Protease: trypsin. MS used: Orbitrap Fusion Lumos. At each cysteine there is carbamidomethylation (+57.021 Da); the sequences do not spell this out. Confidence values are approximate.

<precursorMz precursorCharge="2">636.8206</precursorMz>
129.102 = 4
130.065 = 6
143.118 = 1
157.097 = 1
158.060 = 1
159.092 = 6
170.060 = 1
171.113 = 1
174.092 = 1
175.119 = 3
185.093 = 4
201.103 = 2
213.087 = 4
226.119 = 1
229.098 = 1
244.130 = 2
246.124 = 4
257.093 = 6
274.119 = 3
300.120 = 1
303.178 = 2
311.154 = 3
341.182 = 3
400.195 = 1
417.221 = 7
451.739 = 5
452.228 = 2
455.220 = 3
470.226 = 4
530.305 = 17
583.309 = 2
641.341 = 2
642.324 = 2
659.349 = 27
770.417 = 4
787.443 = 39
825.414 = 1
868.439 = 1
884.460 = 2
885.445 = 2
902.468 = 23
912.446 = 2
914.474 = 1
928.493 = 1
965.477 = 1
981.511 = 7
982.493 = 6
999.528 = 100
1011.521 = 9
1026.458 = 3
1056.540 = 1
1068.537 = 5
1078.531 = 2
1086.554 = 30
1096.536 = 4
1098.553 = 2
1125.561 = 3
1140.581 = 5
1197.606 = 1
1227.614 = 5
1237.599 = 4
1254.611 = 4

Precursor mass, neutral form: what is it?
The m/z less the proton mass (1.00728), all multiplied by 2, is 1271.627 Da.

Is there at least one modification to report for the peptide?
Modifications to report: none.

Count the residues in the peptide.
10 residues long.

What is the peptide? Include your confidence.
WSPDKEINQR - very strong

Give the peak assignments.
int. SP-CO: 157.097
W immonium: 159.092
y1+: 175.119
int. SP: 185.093
int. PD: 213.087
int. DK: 244.130
a2+: 246.124
b2+: 274.119
int. SPD: 300.120
y2+: 303.178
int. PDK: 341.182
y3-NH3+: 400.195
y3+: 417.221
y7++: 451.739
int. PDKE: 470.226
y4+: 530.305
int. PDKEI: 583.309
y5-H2O+: 641.341
y5-NH3+: 642.324
y5+: 659.349
y6-NH3+: 770.417
y6+: 787.443
y7-H2O+: 884.460
y7-NH3+: 885.445
y7+: 902.468
y8-H2O+: 981.511
y8-NH3+: 982.493
y8+: 999.528
y9-H2O+: 1068.537
y9+: 1086.554

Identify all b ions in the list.
b2.

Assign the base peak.
Ion y8+ is the peak at m/z 999.528: the last 8 residues (PDKEINQR), charge 1+.

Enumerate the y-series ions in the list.
y1, y2, y3, y4, y5, y6, y7, y8 and y9.

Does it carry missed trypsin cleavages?
1 skipped, after K5.